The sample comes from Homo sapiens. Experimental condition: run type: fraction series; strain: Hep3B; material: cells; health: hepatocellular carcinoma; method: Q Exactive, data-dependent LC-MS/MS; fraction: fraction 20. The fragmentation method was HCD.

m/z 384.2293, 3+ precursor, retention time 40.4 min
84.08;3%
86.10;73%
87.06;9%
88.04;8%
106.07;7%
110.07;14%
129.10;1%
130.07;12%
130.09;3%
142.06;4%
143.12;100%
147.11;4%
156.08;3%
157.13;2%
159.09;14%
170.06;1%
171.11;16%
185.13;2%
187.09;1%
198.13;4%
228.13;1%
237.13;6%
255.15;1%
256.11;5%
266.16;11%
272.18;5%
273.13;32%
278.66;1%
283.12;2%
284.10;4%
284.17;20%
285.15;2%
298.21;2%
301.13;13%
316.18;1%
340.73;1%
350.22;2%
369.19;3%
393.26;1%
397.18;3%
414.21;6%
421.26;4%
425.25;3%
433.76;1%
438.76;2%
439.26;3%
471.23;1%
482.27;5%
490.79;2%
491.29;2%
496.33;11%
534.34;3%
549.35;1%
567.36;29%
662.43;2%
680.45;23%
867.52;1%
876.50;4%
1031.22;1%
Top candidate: GLNWLALVHK, probability 0.99
Modifications: none
Elemental formula: C55H87N15O12
Mass error: +0.2 ppm
Taxon: Homo sapiens
Stretches of unproven order: G1-L2, L7-V8
Annotation: immonium K-NH3 at 84.08, immonium L/I at 86.10, immonium N at 87.06, immonium H at 110.07, y1-H2O at 129.10, y1-NH3 at 130.09, a2 at 143.12, y1 at 147.11, LA-CO internal at 157.13, immonium W at 159.09, b2 at 171.11, LA internal at 185.13, LN internal at 228.13, VH internal at 237.13, y2-H2O at 266.16, NW-CO internal at 273.13, y2 at 284.17, b3 at 285.15, LAL internal at 298.21, NW internal at 301.13, y6^2 at 340.73, LVH internal at 350.22, LNW internal at 414.21, ALVH internal at 421.26, y7-NH3^2 at 425.25, y7^2 at 433.76, b4 at 471.23, y8-NH3^2 at 482.27, y8^2 at 490.79, y8^2 isotope at 491.29, y4 at 496.33, y5 at 567.36, y6 at 680.45, b8 at 867.52